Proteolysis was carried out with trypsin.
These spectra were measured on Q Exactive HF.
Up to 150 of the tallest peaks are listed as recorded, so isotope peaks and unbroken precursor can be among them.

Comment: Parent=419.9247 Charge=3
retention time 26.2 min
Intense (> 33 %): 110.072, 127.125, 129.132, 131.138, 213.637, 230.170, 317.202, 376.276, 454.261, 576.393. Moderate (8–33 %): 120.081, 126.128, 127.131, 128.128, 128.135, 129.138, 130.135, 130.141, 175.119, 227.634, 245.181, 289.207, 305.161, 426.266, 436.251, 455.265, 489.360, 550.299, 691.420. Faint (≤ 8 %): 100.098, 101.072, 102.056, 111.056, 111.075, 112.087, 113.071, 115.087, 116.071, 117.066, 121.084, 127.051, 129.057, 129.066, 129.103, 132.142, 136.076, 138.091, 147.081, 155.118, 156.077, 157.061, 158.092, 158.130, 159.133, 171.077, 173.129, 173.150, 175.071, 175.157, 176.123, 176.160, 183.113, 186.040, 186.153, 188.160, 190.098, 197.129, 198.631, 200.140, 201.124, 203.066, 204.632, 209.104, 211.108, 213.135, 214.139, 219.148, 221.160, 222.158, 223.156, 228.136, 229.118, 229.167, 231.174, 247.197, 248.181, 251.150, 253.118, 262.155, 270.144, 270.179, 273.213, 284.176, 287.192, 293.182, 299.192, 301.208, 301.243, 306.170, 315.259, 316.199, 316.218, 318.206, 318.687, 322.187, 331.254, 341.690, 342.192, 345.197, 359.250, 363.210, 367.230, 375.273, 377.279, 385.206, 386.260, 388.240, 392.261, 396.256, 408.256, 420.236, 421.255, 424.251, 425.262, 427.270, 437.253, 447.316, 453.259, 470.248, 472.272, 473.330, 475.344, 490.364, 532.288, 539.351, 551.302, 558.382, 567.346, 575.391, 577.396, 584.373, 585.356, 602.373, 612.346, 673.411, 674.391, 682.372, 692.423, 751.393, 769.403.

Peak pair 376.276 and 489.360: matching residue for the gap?
The residue matching the gap of 113.084 is leucine or isoleucine (L/I), residue mass 113.084.

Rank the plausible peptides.
(+229.16)-SHLN(+0.98)SIK(+229.16), 99%

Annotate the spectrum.
110.072 [imm H] | 111.075 [imm H isotope] | 126.128 [tag reporter] | 127.125 [tag reporter] | 127.131 [tag reporter] | 128.128 [tag reporter] | 128.135 [tag reporter] | 129.132 [tag reporter] | 129.138 [tag reporter] | 130.135 [tag reporter] | 130.141 [tag reporter] | 131.138 [tag reporter] | 132.142 [tag reporter isotope] | 173.129 [SI-CO internal] | 175.071 [N(+0.98)S-CO internal] | 183.113 [SI-H2O internal] | 201.124 [SI internal] | 203.066 [N(+0.98)S internal] | 223.156 [HL-CO internal] | 227.634 [b2^2] | 228.136 [b2^2 isotope] | 229.118 [LN(+0.98) internal] | 230.170 [intact tag] | 231.174 [intact tag isotope] | 245.181 [y2^2] | 251.150 [HL internal] | 284.176 [b3^2] | 289.207 [a1] | 317.202 [b1] | 318.206 [b1 isotope] | 341.690 [b4^2] | 342.192 [b4^2 isotope] | 359.250 [y1-NH3] | 376.276 [y1] | 377.279 [y1 isotope] | 385.206 [b5^2] | 426.266 [a2] | 427.270 [a2 isotope] | 436.251 [b2-H2O] | 437.253 [b2-H2O isotope] | 454.261 [b2] | 455.265 [b2 isotope] | 489.360 [y2] | 490.364 [y2 isotope] | 539.351 [a3] | 558.382 [y3-H2O] | 567.346 [b3] | 576.393 [y3] | 577.396 [y3 isotope] | 673.411 [y4-H2O] | 674.391 [y4-NH3] | 682.372 [b4] | 691.420 [y4] | 692.423 [y4 isotope] | 751.393 [b5-H2O] | 769.403 [b5]

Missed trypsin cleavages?
The peptide contains none.